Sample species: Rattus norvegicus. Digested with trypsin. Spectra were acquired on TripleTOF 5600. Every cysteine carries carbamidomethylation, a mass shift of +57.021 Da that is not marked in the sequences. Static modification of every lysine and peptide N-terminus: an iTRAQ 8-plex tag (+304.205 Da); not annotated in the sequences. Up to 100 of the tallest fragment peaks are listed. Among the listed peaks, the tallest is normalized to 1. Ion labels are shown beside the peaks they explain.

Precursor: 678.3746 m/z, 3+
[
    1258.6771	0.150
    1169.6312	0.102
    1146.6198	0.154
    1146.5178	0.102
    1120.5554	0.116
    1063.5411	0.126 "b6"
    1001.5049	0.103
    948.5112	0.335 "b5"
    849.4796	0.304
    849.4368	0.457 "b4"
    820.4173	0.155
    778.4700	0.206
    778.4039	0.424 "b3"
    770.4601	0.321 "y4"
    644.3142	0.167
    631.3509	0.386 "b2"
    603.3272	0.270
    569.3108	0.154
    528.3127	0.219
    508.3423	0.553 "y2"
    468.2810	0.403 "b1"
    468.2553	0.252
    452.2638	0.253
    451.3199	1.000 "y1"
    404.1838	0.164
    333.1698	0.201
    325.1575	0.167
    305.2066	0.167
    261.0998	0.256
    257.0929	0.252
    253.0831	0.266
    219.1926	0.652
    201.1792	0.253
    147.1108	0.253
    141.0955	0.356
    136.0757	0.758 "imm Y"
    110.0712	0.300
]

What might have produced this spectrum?
YYFAVDTVYVGK, 99%

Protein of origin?
Protein YIF1B (Yif1b, Q6PEC3), residues 108 to 119.

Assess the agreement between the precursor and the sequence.
That is an error of -5.5 ppm, since the calculated m/z is 678.3783.